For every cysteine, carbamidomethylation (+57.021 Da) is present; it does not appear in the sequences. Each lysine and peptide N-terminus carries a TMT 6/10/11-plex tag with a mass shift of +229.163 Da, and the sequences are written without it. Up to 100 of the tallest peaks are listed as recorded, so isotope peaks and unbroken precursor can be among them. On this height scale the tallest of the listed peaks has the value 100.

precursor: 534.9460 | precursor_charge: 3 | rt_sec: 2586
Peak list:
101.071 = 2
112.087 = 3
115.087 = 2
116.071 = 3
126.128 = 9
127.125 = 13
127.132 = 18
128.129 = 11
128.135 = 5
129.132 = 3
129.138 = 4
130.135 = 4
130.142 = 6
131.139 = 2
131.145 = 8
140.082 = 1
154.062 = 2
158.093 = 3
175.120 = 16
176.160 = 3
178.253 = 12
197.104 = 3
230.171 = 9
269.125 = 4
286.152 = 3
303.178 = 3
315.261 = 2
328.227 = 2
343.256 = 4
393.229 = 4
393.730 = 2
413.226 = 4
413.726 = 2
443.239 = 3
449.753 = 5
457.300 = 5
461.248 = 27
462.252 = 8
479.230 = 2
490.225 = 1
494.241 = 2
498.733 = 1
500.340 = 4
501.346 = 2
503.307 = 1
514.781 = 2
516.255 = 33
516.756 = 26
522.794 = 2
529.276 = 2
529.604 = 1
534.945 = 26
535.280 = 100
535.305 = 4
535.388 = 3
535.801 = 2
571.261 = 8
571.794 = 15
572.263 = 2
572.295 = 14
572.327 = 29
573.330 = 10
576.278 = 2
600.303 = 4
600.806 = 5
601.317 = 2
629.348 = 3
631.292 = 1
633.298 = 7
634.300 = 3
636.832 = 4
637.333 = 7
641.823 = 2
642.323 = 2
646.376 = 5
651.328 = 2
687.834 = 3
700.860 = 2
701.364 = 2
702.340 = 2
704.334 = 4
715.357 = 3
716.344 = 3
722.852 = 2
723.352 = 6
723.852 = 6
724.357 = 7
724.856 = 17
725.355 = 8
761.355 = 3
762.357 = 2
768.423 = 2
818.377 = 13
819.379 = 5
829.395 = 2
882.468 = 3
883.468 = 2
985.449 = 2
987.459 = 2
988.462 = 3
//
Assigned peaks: 175.12 -> y1, 303.18 -> y2, 461.25 -> y4, 576.28 -> y5, 633.30 -> y6, 704.33 -> y7, 761.36 -> y8, 818.38 -> y9, 516.26 -> y11(2+), 343.26 -> b1, 457.30 -> b2, 572.33 -> b3, 629.35 -> b4, 393.23 -> b5(2+), 571.79 -> b10(2+), 600.30 -> b11(2+), 158.09 -> y1-NH3, 286.15 -> y2-NH3, 443.24 -> y4-H2O, 479.23 -> y10-NH3(2+), 768.42 -> b5-NH3, 413.23 -> b6-NH3(2+), 882.47 -> b7-NH3, 641.82 -> b12-H2O(2+), 315.26 -> a1, 534.95 -> p(3+), 101.07 -> immonium Q, 112.09 -> immonium R-NH3, 230.17 -> whole tag, 126.13 -> reporter, 127.13 -> reporter, 127.13 -> reporter, 128.13 -> reporter, 128.14 -> reporter, 129.13 -> reporter, 129.14 -> reporter, 130.14 -> reporter, 130.14 -> reporter, 131.14 -> reporter, 131.15 -> reporter, 393.73 -> b5(2+) iso1, 413.73 -> b6-NH3(2+) iso1, 462.25 -> y4 iso1, 516.76 -> y11(2+) iso1, 572.30 -> b10(2+) iso1, 573.33 -> b3 iso1, 600.81 -> b11(2+) iso1, 634.30 -> y6 iso1, 642.32 -> b12-H2O(2+) iso1, 762.36 -> y8 iso1, 819.38 -> y9 iso1, 883.47 -> b7-NH3 iso1
Match: LNDGRGGAGDGTQR
Match confidence: confident, 99%
Competing matches: none found
Modified residues: only the fixed ones | Formula: C60[13C]4H108N23[15N]O24 | Error: +5.5 ppm | Share of listed intensity explained: 60% | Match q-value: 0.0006 | Protein match: Catalase-peroxidase (katG, Q24YU1)

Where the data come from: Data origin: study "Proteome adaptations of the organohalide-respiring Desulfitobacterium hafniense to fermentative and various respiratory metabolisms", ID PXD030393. The sample originates from Desulfitobacterium hafniense DCB-2. Sample details: strain: DCB-2; material: cells; extract: OFF-Gel peptide fraction; fraction: 06. The digestion used trypsin. The spectra come from Orbitrap Fusion Lumos, and fragmentation was by HCD.